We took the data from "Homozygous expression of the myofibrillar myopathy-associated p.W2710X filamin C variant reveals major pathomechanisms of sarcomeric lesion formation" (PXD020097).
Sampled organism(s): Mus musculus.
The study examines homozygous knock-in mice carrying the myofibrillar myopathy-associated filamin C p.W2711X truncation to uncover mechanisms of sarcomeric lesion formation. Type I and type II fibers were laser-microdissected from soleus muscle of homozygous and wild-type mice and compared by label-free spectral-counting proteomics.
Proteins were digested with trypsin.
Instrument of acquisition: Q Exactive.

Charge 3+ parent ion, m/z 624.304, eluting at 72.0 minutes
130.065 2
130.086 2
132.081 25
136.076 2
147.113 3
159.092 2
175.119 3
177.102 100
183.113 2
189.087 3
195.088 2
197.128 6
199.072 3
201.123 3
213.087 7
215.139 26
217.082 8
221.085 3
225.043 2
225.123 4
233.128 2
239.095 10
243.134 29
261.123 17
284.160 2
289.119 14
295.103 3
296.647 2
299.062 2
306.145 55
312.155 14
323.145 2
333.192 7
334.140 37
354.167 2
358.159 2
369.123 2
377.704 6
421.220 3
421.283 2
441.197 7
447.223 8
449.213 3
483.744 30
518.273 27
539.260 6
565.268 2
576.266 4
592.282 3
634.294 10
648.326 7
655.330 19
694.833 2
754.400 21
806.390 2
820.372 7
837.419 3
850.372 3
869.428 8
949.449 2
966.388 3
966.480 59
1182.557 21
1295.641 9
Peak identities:
147.113  y1+
333.192  y2+
518.273  y4+
655.330  y5+
754.400  y6+
377.704  y6++
869.428  y7+
966.480  y8+
483.744  y8++
1182.557  y10+
1295.641  y11+
648.326  y11++
334.140  b2+
447.223  b3+
576.266  b4+
130.086  y1-NH3+
949.449  y8-NH3+
539.260  y9-H2O++
177.102  a1+
306.145  a2+
183.113  internal LS-H2O
189.087  internal SE-CO
195.088  internal HG
199.072  internal SE-H2O
201.123  internal LS
213.087  internal PD
215.139  internal EI-CO
217.082  internal SE
225.123  internal EI-H2O
243.134  internal EI
312.155  internal PDV
323.145  internal HGQ
441.197  internal EPDV
449.213  internal PDVH
634.294  internal PDVHGQ
159.092  imm W
Candidate: [+57.0215]-FEIELSEPDVHGQWK (confidence 0.70) / FE[+57.0215]IELSEPDVHGQWK (confidence 0.05) / another sequence or form (confidence 0.25)